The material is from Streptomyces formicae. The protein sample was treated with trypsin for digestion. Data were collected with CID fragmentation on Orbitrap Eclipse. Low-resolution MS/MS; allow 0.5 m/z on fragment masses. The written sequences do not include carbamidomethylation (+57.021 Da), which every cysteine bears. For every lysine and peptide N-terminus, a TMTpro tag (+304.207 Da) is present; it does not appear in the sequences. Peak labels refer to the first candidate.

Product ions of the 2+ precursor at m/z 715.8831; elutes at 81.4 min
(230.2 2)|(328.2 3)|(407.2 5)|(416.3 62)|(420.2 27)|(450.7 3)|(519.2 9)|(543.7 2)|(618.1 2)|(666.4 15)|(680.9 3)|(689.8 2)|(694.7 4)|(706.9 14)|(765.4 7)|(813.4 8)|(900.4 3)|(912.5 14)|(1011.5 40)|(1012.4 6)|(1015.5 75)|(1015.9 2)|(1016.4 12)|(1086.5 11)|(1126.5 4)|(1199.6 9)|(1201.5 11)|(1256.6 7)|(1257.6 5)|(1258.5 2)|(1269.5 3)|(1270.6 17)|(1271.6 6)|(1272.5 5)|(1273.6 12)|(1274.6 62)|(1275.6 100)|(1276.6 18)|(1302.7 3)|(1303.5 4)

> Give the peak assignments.
y4	416.3
y6	618.1
y7	765.4
y8	912.5
y9	1011.5
b1	420.2
b2	519.2
b3	666.4
b4	813.4
b5	900.4
b6	1015.5
b7	1086.5
b8	1199.6
b9	1256.6
y3-NH3	328.2
precursor-H2O++	706.9
y9 isotope	1012.4
b9 isotope	1257.6

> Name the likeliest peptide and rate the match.
DVFFSDALGR
Assignment confidence: 99%

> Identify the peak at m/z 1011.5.
The ion at m/z 1011.5 is y9, corresponding to the last 9 residues (VFFSDALGR), charge 1+.

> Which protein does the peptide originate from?
Outer membrane stress sensor protease DegS (KY5_2774, A0A291Q840), residues 1024 to 1033.